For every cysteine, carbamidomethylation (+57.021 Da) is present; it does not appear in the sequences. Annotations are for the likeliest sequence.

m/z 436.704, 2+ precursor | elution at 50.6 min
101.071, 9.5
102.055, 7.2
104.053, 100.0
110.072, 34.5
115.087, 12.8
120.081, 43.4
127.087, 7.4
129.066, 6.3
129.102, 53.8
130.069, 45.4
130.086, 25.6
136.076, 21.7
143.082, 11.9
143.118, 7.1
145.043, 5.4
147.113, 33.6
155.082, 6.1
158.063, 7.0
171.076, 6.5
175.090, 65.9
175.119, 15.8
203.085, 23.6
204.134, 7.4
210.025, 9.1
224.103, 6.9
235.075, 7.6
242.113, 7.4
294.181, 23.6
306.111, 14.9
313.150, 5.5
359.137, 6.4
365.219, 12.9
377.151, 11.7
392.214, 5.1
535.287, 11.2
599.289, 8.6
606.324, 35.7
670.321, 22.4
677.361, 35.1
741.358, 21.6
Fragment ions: y1 (147.113); y2 (294.181); y3 (365.219); y5 (599.289); y6 (670.321); y7 (741.358); b2 (203.085); y1-H2O (129.102); y1-NH3 (130.086); y5-CH4SO (535.287); y6-CH4SO (606.324); y7-CH4SO (677.361); a2 (175.090); AA-CO internal (115.087); AA internal (143.082); SM[Oxidation] internal (235.075); ASM[Oxidation] internal (306.111); AASM[Oxidation] internal (377.151); immonium M (104.053); immonium F (120.081)
Match: MAASM[Oxidation]AFK
ID confidence: confident, 99%
Other contenders: none found
Modified residues: oxidation on M5
Share of listed intensity explained: 72%
Cleavages seen: 6 of 7
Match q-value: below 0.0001

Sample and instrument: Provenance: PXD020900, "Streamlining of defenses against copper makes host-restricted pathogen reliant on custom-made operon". In terms of species, the sample is from Bordetella bronchiseptica. The sample: material: cells; medium: Stainer-Scholte medium. Protease for the digest: trypsin. MS/MS acquired on Q Exactive.